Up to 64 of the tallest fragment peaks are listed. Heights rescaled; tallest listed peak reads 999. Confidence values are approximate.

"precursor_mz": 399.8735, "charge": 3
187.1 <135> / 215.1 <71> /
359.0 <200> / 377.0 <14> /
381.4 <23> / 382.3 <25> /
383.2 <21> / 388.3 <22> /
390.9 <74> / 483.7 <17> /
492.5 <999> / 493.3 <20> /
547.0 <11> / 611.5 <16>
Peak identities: 359.0 (y3 +LVK); 611.5 (y5 +HD); 492.5 (y7^2 +WW); 215.1 (b2 +DV); 187.1 (a2)
Assignment: DVWWHDLVK - 90%
Intensity explained: 86%; Bonds covered: 3 of 8; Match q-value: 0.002; Observed mass: 1196.599 Da; Residues the ladder does not order: D1-V2, H5-D6, L7-K9

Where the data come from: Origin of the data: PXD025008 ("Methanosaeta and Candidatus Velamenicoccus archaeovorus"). The peptides come from proteins digested with trypsin. Mass spectrometer LTQ Orbitrap Velos, fragmentation CID. Expect fragment mass errors of up to 0.5 m/z.